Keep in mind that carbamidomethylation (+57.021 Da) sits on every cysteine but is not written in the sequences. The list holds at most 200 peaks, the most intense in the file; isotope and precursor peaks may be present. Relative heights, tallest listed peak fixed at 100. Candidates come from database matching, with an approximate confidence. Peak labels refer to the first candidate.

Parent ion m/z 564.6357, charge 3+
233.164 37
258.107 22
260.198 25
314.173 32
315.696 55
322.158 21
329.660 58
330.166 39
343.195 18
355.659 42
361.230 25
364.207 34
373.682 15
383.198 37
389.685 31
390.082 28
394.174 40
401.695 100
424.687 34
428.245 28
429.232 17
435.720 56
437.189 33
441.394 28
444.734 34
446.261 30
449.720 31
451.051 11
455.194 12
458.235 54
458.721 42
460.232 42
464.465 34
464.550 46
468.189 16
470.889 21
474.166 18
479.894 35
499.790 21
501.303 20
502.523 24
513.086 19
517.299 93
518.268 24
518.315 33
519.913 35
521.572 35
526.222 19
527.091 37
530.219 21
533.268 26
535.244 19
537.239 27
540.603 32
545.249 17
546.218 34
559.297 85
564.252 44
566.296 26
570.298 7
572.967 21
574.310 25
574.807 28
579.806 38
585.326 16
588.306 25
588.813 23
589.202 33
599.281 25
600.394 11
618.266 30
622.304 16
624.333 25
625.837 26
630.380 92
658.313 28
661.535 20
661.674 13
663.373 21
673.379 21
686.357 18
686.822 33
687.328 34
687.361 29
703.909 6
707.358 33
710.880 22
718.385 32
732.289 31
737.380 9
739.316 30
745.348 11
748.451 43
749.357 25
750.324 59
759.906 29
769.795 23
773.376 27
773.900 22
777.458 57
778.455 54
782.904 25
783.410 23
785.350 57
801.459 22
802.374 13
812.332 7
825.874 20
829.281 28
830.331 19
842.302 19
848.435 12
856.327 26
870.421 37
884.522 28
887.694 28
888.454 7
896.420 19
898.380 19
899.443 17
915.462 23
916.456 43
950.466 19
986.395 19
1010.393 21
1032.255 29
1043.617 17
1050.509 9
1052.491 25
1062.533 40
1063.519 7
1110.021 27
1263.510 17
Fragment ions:
- 260.198: y2
- 446.261: y4
- 517.299: y5
- 630.380: y6
- 315.696: y6++
- 777.458: y7
- 658.313: b5
- 329.660: b5++
- 745.348: b6
- 802.374: b7
- 401.695: b7++
- 915.462: b8
- 458.235: b8++
- 1062.533: b9
- 588.306: b10++
- 428.245: y4-H2O
- 429.232: y4-NH3
- 566.296: y11-H2O++
- 773.900: y14-NH3++
- 785.350: b7-NH3
- 449.720: b8-NH3++
- 579.806: b10-NH3++
- 258.107: int AEG
- 314.173: int LAE
- 530.219: int ERED
- 588.813: b10++ iso1
- 778.455: y7 iso1
Likeliest peptide: KEREDSGLFLAEGLK (high)
Molecular formula: C74H122N20O25
Precursor mass error: -2.2 ppm
Intensity explained: 28%
Bond coverage: 8 of 14
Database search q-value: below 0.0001
Protein match: 23S rRNA methyltransferase (CCNA_01245, A0A0H3C6W2)
Location: 24-38
Observed mass: 1690.885 Da
Residues the ladder does not order: K1-D5, E12-G13, L14-K15

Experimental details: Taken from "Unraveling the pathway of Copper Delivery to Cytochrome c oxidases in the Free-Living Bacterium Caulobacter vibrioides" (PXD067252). organism=Caulobacter vibrioides NA1000. Sample conditions: strain: NA1000; material: whole cells. Digestion enzyme: trypsin. MS/MS acquired on timsTOF Pro.